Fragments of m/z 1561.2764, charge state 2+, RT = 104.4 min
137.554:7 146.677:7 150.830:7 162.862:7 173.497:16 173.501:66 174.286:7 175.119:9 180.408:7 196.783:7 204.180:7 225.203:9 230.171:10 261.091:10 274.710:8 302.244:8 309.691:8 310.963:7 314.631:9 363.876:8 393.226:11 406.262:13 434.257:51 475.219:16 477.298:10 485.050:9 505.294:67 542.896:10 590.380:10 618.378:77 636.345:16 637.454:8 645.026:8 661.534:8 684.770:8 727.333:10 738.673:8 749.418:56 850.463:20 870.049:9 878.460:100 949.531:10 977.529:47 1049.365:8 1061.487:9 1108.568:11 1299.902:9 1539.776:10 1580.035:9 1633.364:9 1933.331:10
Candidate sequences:
#1 (+304.21)-EALMEVMPYVDILFGNETEAATFAR, 90%
Chemical formula: C134[13C]7H218N30[15N]2O43S2; Cleavages seen: 11 of 24; Protein's organism: Rattus norvegicus
Ion assignments:
175.119 y1
261.091 internal-ME
393.226 y3
406.262 a1
434.257 b1
475.219 internal-PYVD
477.298 a2
505.294 b2
590.380 a3
618.378 b3
636.345 y6
749.418 b4
850.463 a5
878.460 b5
949.531 a6
977.529 b6
1108.568 b7
1539.776 y14

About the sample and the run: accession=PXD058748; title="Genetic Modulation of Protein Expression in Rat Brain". The biological material was derived from Rattus norvegicus. Experimental condition: material: whole brain. The proteins were cleaved with trypsin. MS instrument: Orbitrap Fusion | fragmentation: HCD.